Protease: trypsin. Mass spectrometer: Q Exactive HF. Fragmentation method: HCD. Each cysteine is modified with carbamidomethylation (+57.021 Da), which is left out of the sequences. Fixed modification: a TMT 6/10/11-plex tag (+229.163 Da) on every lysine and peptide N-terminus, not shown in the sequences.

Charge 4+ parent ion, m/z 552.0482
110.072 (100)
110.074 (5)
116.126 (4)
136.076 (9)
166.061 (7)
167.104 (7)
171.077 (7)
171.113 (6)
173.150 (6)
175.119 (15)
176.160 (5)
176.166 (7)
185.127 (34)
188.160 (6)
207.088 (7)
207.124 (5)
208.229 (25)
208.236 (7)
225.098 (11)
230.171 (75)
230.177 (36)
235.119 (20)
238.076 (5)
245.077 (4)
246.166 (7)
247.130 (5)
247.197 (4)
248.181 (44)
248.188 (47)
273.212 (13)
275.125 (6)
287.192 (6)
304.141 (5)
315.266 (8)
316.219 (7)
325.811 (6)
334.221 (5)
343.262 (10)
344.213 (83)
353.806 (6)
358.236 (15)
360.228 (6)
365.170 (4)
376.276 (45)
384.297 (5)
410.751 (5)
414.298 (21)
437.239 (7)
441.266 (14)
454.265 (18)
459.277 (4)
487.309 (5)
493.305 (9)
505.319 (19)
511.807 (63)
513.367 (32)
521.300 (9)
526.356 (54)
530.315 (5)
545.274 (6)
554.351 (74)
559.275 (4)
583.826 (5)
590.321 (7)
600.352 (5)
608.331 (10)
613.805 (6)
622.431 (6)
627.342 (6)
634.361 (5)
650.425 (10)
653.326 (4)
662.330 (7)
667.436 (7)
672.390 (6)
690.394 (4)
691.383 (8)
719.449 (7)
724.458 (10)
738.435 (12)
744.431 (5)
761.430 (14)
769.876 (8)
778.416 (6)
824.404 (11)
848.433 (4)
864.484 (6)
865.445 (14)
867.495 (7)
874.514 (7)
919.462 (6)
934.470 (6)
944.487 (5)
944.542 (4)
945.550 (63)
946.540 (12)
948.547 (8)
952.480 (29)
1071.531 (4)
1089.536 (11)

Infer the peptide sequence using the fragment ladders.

The precursor, m/z 552.0482 with charge state 4+, has neutral mass 2204.164 Da.

y series, reading in from the C-terminus, initial value water plus a proton (19.018):
y1 376.276: +357.258 = K(+229.16)
y2 505.319: +129.043 = E
y3 634.361: +129.042 = E
y4 691.383: +57.022 = G
y5 778.416: +87.033 = S
y6 865.445: +87.029 = S
y7 952.480: +87.035 = S
y8 1089.536: +137.056 = H
Intact peptide (MH+) less the final y ion: 1115.63 = residues not identified by this step

For the b series, read from the N-terminus and start from a proton (1.007):
b1 287.192: +286.185 = G with the terminal +229.16
b2 344.213: +57.021 = G
b3 441.266: +97.053 = P
b4 554.351: +113.085 = L/I
b5 667.436: +113.085 = L/I
b6 724.458: +57.022 = G

From b 724.458, y 1089.536 and the neutral mass: 392.18 = residues not identified by this step

Result: GGPLLG[392.18]HSSSGEEK, incomplete where a mass is shown. L stands for leucine or isoleucine, which have the same mass.

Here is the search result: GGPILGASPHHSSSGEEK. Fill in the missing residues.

The gap of 392.18 is ASPH, calculated 392.181.
Total: 2204.159 Da calculated, 2204.164 Da from the precursor.

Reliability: near certain
Peaks accounted for: 376.276: y1, 505.319: y2, 634.361: y3, 691.383: y4, 778.416: y5, 865.445: y6, 952.480: y7, 1089.536: y8, 545.274: y8++, 613.805: y9++, 662.330: y10++, 769.876: y13++, 287.192: b1, 344.213: b2, 441.266: b3, 554.351: b4, 667.436: b5, 724.458: b6, 487.309: y2-H2O, 934.470: y7-H2O, 1071.531: y8-H2O, 653.326: y10-H2O++, 316.219: a2, 526.356: a4, 110.072: Imm-H, 230.171: tag ion